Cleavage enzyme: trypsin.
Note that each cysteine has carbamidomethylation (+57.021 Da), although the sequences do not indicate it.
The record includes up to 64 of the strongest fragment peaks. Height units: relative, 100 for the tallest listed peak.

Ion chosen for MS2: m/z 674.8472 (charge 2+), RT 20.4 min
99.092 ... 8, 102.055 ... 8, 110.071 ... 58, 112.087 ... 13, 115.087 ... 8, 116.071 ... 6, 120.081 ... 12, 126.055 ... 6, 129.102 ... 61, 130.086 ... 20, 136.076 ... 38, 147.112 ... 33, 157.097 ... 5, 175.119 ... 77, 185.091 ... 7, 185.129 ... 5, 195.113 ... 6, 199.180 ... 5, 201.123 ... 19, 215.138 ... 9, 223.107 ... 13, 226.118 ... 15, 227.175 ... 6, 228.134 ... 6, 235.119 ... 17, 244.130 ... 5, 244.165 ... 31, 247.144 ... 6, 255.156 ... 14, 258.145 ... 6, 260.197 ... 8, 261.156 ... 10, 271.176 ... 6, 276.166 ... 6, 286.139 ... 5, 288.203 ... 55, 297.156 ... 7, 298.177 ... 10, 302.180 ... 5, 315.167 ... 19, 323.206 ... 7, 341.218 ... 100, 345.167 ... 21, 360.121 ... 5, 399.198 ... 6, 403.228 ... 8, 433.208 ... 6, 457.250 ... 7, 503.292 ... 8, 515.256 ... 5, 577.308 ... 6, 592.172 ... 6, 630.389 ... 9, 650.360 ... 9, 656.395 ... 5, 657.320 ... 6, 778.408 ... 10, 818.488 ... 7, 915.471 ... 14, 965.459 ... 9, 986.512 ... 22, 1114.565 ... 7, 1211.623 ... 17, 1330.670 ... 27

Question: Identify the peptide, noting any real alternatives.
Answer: HPQAHQFITGGR (0.99)

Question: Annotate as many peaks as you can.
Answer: {"175.12": "y1", "503.29": "y5", "650.36": "y6", "778.41": "y7", "915.47": "y8", "986.51": "y9", "1114.57": "y10", "1211.62": "y11", "235.12": "b2", "345.17": "b3-H2O", "297.16": "PQA internal", "110.07": "H immonium", "112.09": "R-NH3 immonium", "120.08": "F immonium"}

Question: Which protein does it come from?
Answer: Putative WD-repeat protein (A0A3Q0KRN3), residues 741 to 752; it is shared, with other genes numbering 2.

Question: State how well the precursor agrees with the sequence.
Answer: Expected m/z 674.8471; deviation +0.2 ppm.

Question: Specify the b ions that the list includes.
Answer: b2.

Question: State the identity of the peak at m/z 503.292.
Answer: You are looking at y5 at m/z 503.292, which corresponds to the last 5 residues (ITGGR), charge 1+.